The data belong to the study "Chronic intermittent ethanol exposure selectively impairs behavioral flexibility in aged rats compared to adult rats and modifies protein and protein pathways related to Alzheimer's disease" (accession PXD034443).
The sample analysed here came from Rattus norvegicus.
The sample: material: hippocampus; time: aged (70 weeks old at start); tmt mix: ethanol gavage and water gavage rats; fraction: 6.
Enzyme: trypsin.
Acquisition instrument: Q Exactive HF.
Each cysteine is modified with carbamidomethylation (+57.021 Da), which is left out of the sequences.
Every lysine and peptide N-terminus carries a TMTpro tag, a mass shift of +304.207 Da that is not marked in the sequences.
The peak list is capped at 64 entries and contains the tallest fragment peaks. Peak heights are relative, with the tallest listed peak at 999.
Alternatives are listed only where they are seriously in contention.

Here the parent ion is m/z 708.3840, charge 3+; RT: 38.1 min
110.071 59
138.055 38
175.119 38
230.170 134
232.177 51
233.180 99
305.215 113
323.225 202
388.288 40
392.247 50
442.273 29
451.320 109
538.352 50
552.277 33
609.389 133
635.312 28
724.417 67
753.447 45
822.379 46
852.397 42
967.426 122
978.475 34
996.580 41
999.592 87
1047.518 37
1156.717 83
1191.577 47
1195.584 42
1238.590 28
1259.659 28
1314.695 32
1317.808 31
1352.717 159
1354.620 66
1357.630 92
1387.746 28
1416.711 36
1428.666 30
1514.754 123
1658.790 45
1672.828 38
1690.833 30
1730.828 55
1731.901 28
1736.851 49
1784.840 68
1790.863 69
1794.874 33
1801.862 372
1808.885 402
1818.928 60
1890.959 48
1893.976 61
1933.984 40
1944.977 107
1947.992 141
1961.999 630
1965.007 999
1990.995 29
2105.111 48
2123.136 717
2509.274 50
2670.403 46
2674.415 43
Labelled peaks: 451.320 [y1 +K] | 538.352 [y2 +S] | 609.389 [y3 +A] | 724.417 [y4 +D] | 1156.717 [y5 +K] | 1731.901 [y9] | 392.247 [b1 +S] | 552.277 [b2 +C] | 852.397 [b4 +WN] | 967.426 [b5 +D] | 1514.754 [b7 +KD] | 1672.828 [b9 +AS] | 2123.136 [parent] | 305.215 [intact tag]
Leading candidate: SCWNDKDASK, probability 90%
Monoisotopic mass: 2122.1299 Da
Precursor mass error: +0.1 ppm
Matched intensity: 25%
Bond coverage: 8 of 9
From protein: Peroxisomal biogenesis factor 3 (Pex3, Q9JJK4)
Protein's organism: Rattus norvegicus
Observed mass: 2122.130 Da
Order not fixed by the main ion series: W3-N4